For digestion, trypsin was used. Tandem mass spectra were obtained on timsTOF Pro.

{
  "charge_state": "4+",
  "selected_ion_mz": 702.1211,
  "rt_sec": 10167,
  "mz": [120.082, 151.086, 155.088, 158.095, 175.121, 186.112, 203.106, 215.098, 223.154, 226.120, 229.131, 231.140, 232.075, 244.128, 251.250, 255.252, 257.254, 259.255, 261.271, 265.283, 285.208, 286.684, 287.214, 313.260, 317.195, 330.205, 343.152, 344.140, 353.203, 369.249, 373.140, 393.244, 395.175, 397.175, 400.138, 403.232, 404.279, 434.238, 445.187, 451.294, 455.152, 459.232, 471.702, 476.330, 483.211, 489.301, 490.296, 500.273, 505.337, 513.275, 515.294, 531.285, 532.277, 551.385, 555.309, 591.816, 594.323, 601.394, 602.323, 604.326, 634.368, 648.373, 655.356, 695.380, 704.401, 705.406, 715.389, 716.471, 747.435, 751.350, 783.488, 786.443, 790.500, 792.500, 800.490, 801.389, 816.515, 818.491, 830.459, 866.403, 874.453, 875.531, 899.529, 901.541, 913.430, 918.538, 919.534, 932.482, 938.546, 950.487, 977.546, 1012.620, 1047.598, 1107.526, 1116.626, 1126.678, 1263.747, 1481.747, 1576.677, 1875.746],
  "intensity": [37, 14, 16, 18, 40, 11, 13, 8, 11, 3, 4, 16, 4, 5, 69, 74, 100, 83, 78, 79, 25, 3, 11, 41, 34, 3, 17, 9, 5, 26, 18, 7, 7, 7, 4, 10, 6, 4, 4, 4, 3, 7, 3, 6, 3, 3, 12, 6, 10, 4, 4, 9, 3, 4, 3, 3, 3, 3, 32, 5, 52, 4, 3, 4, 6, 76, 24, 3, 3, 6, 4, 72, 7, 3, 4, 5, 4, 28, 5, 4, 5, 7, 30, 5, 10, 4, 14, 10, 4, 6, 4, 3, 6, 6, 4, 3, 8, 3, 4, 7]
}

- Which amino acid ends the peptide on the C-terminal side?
  R, arginine.

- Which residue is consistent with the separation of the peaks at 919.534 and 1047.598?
  Between the peaks lies a gap of 128.064, matching glutamine (Q), for which the residue mass is 128.059.

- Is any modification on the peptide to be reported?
  Yes. The peptide carries the following: a TMTpro tag on the N-terminus and carbamidomethylation on C8.

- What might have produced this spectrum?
  [+304.2071]-SLEALTQC[+57.0215]AATGDGNILALAVDAAR (99%)

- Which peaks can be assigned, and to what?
  b4 = 705.41, y8 = 786.44, b3 = 634.37, y1 = 175.12, y3 = 317.20, y6 = 602.32, y9 = 899.53, b5 = 818.49, LALA internal = 369.25, y1-NH3 = 158.10, b6 = 919.53, b2 = 505.34, y5 = 531.29, a5 = 790.50, b7 = 1047.60, b6-H2O = 901.54, AAT internal = 244.13, y5-H2O = 513.28, y2-NH3 = 229.13, b5-H2O = 800.49, AAT-H2O internal = 226.12, y11-NH3++ = 555.31, y11 = 1126.68, y10 = 1012.62